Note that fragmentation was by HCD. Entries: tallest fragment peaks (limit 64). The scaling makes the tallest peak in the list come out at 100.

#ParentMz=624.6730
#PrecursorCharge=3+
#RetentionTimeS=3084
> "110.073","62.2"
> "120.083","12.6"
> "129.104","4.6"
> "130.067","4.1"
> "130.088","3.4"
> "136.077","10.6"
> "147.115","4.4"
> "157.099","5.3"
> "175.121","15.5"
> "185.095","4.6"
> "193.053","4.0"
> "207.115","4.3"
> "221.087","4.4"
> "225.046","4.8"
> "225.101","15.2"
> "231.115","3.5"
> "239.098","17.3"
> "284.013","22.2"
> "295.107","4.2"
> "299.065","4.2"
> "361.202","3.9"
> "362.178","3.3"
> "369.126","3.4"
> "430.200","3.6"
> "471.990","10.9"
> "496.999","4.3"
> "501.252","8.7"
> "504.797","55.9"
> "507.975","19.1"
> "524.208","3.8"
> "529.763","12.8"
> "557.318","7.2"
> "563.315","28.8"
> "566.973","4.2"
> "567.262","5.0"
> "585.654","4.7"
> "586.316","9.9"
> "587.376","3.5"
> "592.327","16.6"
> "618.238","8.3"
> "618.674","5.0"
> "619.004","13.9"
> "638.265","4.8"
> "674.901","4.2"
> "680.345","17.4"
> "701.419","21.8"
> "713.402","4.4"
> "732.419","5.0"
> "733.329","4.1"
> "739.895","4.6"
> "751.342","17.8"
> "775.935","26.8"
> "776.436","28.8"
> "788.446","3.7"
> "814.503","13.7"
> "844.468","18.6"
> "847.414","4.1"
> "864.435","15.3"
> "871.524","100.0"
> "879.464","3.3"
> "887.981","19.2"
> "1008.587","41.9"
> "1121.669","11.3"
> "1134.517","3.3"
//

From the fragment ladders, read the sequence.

The neutral mass of the precursor (m/z 624.6730, 3+) is 1870.997 Da.

y series (read from the C-terminus; start 19.018, water plus a proton):
y1 175.121: +156.103 = R
y2 361.202: +186.081 = W
y4 587.376: +226.174 = possibly L/I + L/I
y5 701.419: +114.043 = N
y6 814.503: +113.084 = L/I
y7 871.524: +57.021 = G
y8 1008.587: +137.063 = H
y9 1121.669: +113.082 = L/I
MH+ exceeds the last y ion by 750.34, corresponding to a gap, not read here

b ladder, starting at 1.007 for a proton, read from the N-terminus:
b2 185.095: +184.088 = tentatively P + S, order unknown
b? 524.208: +339.113 = a gap, not read here
b? 638.265: +114.057 = N
b? 751.342: +113.077 = L/I
b? 864.435: +113.093 = L/I

Result: (184.088 Da)(339.113 Da)NLLHGLN(226.174 Da)WR, incomplete where a mass is shown. L is written for L/I.

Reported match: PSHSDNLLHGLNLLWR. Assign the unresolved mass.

184.088: PS, 184.085 by calculation
339.113: HSD, 339.118 by calculation
226.174: LL, 226.168 by calculation
Whole peptide: calculated 1870.980 Da, measured 1870.997.

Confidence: confident, 99%
Identified fragments: y1 (175.121), y2 (361.202), y4 (587.376), y5 (701.419), y6 (814.503), y7 (871.524), y8 (1008.587), y8(2+) (504.797), y9 (1121.669), y11(2+) (674.901), y12(2+) (732.419), y13(2+) (775.935), y14(2+) (844.468), y14(3+) (563.315), y15(2+) (887.981), y15(3+) (592.327), b2 (185.095), b5 (524.208), b6 (638.265), b7 (751.342), b8 (864.435), b9(2+) (501.252), b10(2+) (529.763), y15-NH3(2+) (879.464), b7-H2O (733.329), b8-NH3 (847.414), a2 (157.099), precursor-H2O(3+) (618.674), precursor-NH3(3+) (619.004), int SH (225.101), int SDNL (430.200), immonium H (110.073), y13(2+)+i (776.436)